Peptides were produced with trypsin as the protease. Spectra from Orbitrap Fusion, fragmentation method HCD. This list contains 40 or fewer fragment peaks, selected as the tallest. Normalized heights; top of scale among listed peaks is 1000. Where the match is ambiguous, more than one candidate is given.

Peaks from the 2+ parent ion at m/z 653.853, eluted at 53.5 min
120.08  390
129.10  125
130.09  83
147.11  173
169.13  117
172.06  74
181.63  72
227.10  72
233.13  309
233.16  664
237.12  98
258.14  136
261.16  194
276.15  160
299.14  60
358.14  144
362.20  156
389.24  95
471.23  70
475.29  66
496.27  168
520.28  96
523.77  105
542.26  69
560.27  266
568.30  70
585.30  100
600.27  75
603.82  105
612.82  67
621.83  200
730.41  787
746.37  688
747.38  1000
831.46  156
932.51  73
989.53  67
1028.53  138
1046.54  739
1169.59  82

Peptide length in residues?
Length: 13 residues.

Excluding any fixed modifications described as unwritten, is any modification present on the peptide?
No, none.

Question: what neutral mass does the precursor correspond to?
Subtract 1.00728 from the m/z and multiply the result by 2: 1305.691 Da.

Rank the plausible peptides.
1. LFGGTTPGTITNK (0.99)

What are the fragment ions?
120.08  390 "immonium F"
129.10  125 "y1-H2O"
130.09  83 "y1-NH3"
147.11  173 "y1"
169.13  117 "none"
172.06  74 "none"
181.63  72 "none"
227.10  72 "none"
233.13  309 "none"
233.16  664 "a2"
237.12  98 "none"
258.14  136 "none"
261.16  194 "b2"
276.15  160 "none"
299.14  60 "none"
358.14  144 "none"
362.20  156 "y3"
389.24  95 "none"
471.23  70 "none"
475.29  66 "y4"
496.27  168 "none"
520.28  96 "none"
523.77  105 "none"
542.26  69 "none"
560.27  266 "none"
568.30  70 "none"
585.30  100 "none"
600.27  75 "none"
603.82  105 "none"
612.82  67 "none"
621.83  200 "none"
730.41  787 "y7"
746.37  688 "none"
747.38  1000 "none"
831.46  156 "y8"
932.51  73 "y9"
989.53  67 "y10"
1028.53  138 "b11-H2O"
1046.54  739 "b11"
1169.59  82 "none"

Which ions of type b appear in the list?
b2 and b11.

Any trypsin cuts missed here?
No.